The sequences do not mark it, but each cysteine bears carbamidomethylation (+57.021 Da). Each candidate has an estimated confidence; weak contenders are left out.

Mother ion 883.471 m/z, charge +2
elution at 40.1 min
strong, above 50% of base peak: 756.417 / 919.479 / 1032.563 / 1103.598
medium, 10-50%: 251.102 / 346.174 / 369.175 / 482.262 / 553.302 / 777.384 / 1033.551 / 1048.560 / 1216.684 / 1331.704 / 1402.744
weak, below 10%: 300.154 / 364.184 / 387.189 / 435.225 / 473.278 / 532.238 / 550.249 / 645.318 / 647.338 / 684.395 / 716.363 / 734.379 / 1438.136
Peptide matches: {"YSIADIALYPWVAGAR": "very high, 99%"}
Backbone bonds with an ion: 9 of 15; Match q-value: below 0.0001; Residues whose order the peaks leave open: Y1-S2, P10-W11, V12-R16
Annotated peaks: 251.102 b2 | 300.154 int. IAD | 346.174 b3-H2O | 364.184 b3 | 387.189 int. SIAD | 435.225 b4 | 473.278 y5 | 532.238 b5-H2O | 550.249 b5 | 645.318 b6-H2O | 716.363 b7-H2O | 734.379 b7 | 756.417 y7 | 919.479 y8 | 1032.563 y9 | 1103.598 y10 | 1216.684 y11 | 1331.704 y12 | 1402.744 y13

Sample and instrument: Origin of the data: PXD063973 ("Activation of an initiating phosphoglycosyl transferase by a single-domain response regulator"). The biological source of the sample is Myxococcus xanthus DK 1622. Recorded for this sample: strain: DK1622 background; material: cells. Digest: trypsin. Fragment spectra were generated by HCD and measured on Orbitrap Exploris 480.